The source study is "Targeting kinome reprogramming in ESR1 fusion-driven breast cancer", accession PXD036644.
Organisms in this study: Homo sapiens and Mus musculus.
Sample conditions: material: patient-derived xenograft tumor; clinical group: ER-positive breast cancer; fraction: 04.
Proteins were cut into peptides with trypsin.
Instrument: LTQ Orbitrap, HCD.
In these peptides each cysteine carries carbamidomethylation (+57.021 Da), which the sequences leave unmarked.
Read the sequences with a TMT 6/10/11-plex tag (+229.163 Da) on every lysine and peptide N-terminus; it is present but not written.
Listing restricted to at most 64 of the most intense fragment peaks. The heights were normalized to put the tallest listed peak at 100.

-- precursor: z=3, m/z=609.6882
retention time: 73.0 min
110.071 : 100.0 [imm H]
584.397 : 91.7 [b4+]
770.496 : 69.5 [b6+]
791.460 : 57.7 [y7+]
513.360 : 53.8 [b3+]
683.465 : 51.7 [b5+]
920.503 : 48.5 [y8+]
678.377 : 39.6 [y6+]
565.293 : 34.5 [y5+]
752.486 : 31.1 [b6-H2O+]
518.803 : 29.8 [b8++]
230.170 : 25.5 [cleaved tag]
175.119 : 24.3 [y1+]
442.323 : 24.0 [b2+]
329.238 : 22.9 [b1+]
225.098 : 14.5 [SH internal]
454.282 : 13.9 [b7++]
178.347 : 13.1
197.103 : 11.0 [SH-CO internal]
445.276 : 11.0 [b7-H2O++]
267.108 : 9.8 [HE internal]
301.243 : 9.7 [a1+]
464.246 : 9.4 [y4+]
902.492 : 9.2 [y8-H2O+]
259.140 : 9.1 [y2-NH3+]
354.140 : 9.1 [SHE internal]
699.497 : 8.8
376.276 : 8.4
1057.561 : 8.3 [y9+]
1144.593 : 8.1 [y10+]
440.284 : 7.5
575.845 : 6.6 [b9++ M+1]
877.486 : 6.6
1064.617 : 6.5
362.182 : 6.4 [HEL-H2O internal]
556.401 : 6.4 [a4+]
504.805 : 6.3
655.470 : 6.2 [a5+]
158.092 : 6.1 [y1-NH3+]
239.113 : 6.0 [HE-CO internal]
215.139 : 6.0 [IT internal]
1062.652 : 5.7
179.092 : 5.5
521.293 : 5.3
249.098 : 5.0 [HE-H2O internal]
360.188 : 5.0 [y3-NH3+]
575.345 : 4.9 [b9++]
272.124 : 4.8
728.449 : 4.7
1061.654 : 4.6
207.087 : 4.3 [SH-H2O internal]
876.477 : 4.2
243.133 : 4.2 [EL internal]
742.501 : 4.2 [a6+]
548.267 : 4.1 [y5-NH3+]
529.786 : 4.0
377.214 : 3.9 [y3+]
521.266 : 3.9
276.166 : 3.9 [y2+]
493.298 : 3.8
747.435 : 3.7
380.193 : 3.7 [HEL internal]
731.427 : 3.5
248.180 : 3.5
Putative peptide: VIAAVSHELITSTTR (secure, 99%)
Mass error: -2.0 ppm
Share of listed intensity explained: 89%
Bonds covered: 14 of 14
From protein: Huntingtin (HTT, P42858)
Taxon: Homo sapiens
Observed mass: 1826.043 Da
Order not shown by the fragments: none